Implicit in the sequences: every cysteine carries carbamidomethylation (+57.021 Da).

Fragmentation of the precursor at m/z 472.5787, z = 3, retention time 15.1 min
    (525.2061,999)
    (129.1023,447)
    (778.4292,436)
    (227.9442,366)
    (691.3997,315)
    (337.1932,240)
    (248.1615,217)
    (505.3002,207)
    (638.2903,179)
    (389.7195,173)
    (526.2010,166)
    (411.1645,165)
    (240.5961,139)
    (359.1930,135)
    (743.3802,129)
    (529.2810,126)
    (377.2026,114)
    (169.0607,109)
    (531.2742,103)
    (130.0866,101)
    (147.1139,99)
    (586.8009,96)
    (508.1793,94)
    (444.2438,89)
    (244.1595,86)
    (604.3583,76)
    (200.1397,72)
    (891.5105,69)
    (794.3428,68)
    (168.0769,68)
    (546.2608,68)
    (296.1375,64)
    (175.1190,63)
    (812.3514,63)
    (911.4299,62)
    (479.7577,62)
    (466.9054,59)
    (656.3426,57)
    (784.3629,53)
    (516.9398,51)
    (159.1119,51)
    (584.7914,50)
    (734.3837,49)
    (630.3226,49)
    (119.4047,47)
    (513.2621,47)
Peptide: QGQD[Dehydrated]NLSSVKETK - 0.85
PTMs: dehydration on D4 | Chemical formula: C58H98N18O23 | Theoretical neutral mass: 1414.7052 Da | Precursor mass error: +6.4 ppm | Intensity explained: 72% | Bond coverage: 9 of 12 | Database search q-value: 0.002
Peak identities: 525.2061 is b5 | 129.1023 is y1-H2O | 778.4292 is y7 | 691.3997 is y6 | 337.1932 is y6-H2O²⁺ | 248.1615 is y2 | 505.3002 is y4 | 638.2903 is b6 | 389.7195 is y7²⁺ | 411.1645 is b4 | 359.1930 is y3-H2O | 377.2026 is y3 | 169.0607 is b2-NH3 | 130.0866 is y1-NH3 | 147.1139 is y1 | 508.1793 is b5-NH3 | 444.2438 is internal-SVKE | 604.3583 is y5 | 891.5105 is y8 | 794.3428 is b8-H2O | 168.0769 is b2-H2O | 296.1375 is b3-H2O | 812.3514 is b8 | 911.4299 is b9 | 466.9054 is p-NH3³⁺ | 784.3629 is a8 | 584.7914 is b11²⁺

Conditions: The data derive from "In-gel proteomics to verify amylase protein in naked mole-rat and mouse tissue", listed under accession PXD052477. Species listed for the study: Mus musculus and Heterocephalus glaber. The sample: extract: in-gel tryptic digest. The peptides result from digestion with trypsin. Instrument and fragmentation method: Orbitrap Exploris 480, HCD.